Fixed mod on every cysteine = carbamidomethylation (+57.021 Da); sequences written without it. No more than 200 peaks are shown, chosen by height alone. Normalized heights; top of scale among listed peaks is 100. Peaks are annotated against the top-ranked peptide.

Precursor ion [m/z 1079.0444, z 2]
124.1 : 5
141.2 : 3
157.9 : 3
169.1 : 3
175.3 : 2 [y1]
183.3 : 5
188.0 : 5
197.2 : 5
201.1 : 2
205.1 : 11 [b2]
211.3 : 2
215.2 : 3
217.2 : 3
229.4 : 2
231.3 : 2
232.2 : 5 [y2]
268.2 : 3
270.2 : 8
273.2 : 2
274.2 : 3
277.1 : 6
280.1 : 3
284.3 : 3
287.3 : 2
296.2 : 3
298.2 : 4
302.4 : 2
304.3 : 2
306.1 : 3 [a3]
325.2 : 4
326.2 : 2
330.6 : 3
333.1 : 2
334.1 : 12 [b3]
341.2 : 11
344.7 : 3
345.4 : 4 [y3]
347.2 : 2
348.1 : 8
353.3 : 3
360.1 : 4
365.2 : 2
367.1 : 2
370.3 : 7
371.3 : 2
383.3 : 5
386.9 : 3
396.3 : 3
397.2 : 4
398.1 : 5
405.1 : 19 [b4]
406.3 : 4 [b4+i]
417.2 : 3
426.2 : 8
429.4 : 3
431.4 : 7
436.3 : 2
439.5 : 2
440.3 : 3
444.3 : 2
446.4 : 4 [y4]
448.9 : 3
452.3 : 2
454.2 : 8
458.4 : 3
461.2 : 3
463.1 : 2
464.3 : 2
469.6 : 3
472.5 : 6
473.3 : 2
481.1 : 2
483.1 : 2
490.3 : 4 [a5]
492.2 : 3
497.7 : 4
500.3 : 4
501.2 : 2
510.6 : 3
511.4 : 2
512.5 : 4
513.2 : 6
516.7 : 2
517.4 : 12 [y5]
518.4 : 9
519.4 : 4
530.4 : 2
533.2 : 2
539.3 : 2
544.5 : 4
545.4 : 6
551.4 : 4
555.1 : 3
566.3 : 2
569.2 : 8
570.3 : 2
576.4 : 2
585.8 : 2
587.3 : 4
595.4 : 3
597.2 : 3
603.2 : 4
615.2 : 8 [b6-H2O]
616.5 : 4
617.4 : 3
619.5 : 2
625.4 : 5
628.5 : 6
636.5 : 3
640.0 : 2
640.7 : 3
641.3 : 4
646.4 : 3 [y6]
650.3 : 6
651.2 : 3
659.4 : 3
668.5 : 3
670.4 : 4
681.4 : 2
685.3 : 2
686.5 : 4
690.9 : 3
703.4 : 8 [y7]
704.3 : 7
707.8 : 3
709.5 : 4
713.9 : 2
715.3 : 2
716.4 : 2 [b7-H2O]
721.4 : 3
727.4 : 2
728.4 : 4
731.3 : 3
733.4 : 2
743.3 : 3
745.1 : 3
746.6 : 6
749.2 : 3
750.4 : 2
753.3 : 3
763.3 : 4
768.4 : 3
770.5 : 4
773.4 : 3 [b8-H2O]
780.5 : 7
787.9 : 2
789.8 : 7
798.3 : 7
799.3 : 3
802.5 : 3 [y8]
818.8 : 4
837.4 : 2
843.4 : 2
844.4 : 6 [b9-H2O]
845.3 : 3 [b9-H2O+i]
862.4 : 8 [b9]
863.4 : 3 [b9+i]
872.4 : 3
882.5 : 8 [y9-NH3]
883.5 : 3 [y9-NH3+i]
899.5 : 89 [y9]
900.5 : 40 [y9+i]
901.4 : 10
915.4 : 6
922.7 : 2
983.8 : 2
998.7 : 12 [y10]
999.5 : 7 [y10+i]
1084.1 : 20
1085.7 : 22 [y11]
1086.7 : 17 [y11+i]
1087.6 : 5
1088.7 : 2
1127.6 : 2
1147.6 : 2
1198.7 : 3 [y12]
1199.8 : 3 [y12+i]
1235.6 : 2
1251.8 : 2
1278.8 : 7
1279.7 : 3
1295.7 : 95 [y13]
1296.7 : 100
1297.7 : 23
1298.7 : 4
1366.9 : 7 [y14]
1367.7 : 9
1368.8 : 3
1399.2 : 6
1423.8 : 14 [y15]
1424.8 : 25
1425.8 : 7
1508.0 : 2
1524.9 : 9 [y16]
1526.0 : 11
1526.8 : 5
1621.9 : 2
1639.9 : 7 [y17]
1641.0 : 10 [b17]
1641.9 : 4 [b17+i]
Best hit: GM(ox)EALDTGAPISVPVGEATLGR
Conf.: 98%
Other possibilities: nothing close
PTMs: oxidation on M2
Monoisotopic mass: 2156.0783 Da
Bond coverage: 20 of 21
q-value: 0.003

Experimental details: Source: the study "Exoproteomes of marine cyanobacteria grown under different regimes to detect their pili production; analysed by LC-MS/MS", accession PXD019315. The biological source of the sample is Synechococcus sp. Protein digestion was performed with trypsin. Fragment spectra were generated by HCD and measured on Orbitrap Fusion. Low-resolution MS/MS; allow 0.5 m/z on fragment masses.